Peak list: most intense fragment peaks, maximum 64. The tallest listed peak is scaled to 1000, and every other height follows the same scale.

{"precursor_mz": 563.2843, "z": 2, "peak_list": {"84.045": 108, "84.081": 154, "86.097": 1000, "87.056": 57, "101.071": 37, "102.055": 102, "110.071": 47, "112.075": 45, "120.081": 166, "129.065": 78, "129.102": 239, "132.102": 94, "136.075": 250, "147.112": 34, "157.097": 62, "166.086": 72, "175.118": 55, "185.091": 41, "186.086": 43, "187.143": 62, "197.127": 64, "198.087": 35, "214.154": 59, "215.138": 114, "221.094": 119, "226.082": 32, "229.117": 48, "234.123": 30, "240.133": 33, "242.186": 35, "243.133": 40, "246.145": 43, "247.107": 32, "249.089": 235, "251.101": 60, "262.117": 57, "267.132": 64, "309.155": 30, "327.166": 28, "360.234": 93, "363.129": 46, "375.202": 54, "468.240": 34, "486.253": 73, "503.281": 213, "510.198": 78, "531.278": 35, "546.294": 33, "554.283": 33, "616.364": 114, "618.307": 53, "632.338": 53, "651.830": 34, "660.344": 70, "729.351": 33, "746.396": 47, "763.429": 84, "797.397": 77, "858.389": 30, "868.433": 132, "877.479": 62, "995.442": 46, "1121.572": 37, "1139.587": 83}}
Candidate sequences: {"M[+15.9949]TNFIKENL": "99%"}
PTMs: oxidation on M1
Elemental formula: C49H80N12O16S
Calculated mass: 1124.5536 Da
Precursor mass error: +0.4 ppm
Share of listed intensity explained: 56%
Bond coverage: 6 of 8
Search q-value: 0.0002
Order not fixed by the main ion series: M1-T2, K6-E7
Fragment annotation: 86.097 = imm L/I, 249.089 = b2, 503.281 = y4, 120.081 = imm F, 84.081 = imm K-NH3, 221.094 = a2, 616.364 = y5, 84.045 = imm E-H2O, 102.055 = imm E, 132.102 = y1, 763.429 = y6, 510.198 = b4, 486.253 = y4-NH3, 877.479 = y7, 262.117 = internal NF, 87.056 = imm N, 375.202 = internal NFI, 229.117 = y2-NH3, 746.396 = y6-NH3, 363.129 = b3, 246.145 = y2, 185.091 = b2-CH4SO, 242.186 = internal IK, 554.283 = p-H2O++, 234.123 = internal NF-CO

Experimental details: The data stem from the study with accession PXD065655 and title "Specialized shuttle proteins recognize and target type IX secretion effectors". Sample from Flavobacterium johnsoniae. The study asks which PorP/SprF-like shuttle proteins recognize Type B C-terminal domains (CTDs) of type IX secretion substrates in Flavobacterium johnsoniae. Strains producing sfGFP fused to various CTDs, or periplasmic sfGFP as a control, were cross-linked and anti-GFP pull-downs were analysed by label-free quantitative proteomics, with three biological replicates each injected three times. Proteolysis was carried out with trypsin. Data acquired on Q Exactive Plus. Peaks come from MaxQuant's processed lists, in which most multiply charged fragments are given as 1+.